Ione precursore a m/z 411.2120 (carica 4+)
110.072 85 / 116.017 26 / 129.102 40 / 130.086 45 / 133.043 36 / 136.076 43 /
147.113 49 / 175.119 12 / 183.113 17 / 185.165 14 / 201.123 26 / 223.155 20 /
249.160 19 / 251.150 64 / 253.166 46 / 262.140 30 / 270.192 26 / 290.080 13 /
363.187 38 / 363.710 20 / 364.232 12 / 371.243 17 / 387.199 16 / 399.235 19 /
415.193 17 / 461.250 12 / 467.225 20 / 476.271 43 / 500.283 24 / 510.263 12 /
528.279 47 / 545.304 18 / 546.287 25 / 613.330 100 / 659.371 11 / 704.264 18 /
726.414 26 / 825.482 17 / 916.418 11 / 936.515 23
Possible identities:
* IREEC(+57.02)EVLHLTDK | very high, 99%
Formula: C69H116N20O24S
Monoisotopic mass: 1640.8192 Da
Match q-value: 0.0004
Protein: Phosphotransferase (LOC118276330, A0A9R0EDS2)
Location: 10-22
Species: Spodoptera frugiperda
Precursor neutral mass: 1640.819 Da
Stretches of unproven order: I1-R2, C5-E6
Ions assigned: {"immonium H": 110.07, "y1-H2O+": 129.10, "y1-NH3+": 130.09, "immonium C(cam)": 133.04, "y1+": 147.11, "LH-CO internal": 223.16, "LH internal": 251.15, "b2-NH3+": 253.17, "y2+": 262.14, "b2+": 270.19, "EC(+57.02) internal": 290.08, "y3+": 363.19, "y6++": 363.71, "LHL internal": 364.23, "a3+": 371.24, "b3+": 399.24, "REE internal": 415.19, "HLTD internal": 467.23, "y4+": 476.27, "a4+": 500.28, "b4-H2O+": 510.26, "b4+": 528.28, "y5+": 613.33, "y6+": 726.41, "y7+": 825.48, "b7+": 916.42, "y8-H2O+": 936.52}

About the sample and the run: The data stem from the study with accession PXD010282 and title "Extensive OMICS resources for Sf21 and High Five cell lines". Organisms in this study: Spodoptera frugiperda and Trichoplusia ni. Conditions of this sample: strain: Sf21; material: cells; extract: tryptic peptides, high pH reversed-phase prefractionated; method: MaxQuant Andromeda peak list, HCD FTMS. The peptides come from proteins digested with trypsin. The peak lists were processed by MaxQuant, which moves fragments of known charge to their 1+ m/z.